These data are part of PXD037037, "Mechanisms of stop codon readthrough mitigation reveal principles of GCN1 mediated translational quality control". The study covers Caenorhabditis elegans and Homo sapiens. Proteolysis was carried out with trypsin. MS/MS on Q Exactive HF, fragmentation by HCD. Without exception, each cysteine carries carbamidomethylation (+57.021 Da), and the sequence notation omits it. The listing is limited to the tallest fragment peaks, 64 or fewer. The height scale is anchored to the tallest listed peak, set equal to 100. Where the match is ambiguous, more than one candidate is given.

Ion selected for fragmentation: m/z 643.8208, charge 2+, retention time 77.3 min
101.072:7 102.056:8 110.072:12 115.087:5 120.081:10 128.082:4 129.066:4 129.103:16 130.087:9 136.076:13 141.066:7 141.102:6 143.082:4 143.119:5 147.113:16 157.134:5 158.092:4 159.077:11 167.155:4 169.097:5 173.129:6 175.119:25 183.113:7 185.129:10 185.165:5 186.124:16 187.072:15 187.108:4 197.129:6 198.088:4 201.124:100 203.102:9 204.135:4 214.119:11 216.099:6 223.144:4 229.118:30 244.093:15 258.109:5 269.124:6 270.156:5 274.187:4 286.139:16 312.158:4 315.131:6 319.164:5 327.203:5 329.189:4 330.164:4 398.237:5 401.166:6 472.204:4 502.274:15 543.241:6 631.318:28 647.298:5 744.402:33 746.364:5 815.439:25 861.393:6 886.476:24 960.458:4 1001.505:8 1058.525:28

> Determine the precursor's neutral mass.
Mass (neutral) 1285.627 Da, computed as (m/z − 1.00728) × 2.

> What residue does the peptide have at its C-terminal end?
Arginine (R).

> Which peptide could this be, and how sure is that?
DLGDAALENNVR (99%)

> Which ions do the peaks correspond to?
102.056: Imm-E | 115.087: AA-CO internal | 143.082: AA internal | 157.134: AL-CO internal | 158.092: y1-NH3+ | 159.077: DA-CO internal | 175.119: y1+ | 185.129: AL internal | 186.124: NV-CO internal | 187.072: DA internal | 201.124: a2+ | 214.119: NV internal | 216.099: EN-CO internal | 229.118: b2+ | 244.093: EN internal | 258.109: DAA internal | 274.187: y2+ | 286.139: b3+ | 315.131: GDAA internal | 401.166: b4+ | 472.204: b5+ | 502.274: y4+ | 543.241: b6+ | 631.318: y5+ | 744.402: y6+ | 815.439: y7+ | 886.476: y8+ | 1001.505: y9+ | 1058.525: y10+

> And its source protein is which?
MYND-type domain-containing protein (bra-2, O01918, Caenorhabditis elegans), residues 35 to 46.